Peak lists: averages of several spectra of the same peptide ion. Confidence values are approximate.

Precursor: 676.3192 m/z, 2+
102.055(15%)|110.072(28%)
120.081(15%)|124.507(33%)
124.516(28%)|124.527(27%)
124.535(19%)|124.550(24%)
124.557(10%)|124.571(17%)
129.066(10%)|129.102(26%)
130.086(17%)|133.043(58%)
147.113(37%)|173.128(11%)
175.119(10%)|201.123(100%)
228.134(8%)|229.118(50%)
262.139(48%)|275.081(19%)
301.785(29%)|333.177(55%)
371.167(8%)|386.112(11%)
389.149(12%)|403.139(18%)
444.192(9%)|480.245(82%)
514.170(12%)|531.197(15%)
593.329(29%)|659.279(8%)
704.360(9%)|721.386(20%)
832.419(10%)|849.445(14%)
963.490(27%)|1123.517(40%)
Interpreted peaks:
y(1): 147.113
y(2): 262.139
y(3): 333.177
y(4): 480.245
y(5): 593.329
y(6): 721.386
y(7): 849.445
y(8): 963.490
y(9): 1123.517
b(2): 229.118
b(3): 389.149
y(1)-H2O: 129.102
y(1)-NH3: 130.086
y(6)-NH3: 704.360
y(7)-NH3: 832.419
a(2): 201.123
int C(cam)N: 275.081
int NQQ: 371.167
int C(cam)NQ: 403.139
int C(cam)NQQ: 531.197
immonium E: 102.055
immonium F: 120.081
immonium C(cam): 133.043
First choice: VEC(cam)NQQIFADK (99%)
PTMs: carbamidomethylation on C3
Intensity explained: 71%
Species: Escherichia coli
Residues the ladder does not order: V1-E2

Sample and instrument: This one is from Escherichia coli. The fragmentation method was HCD.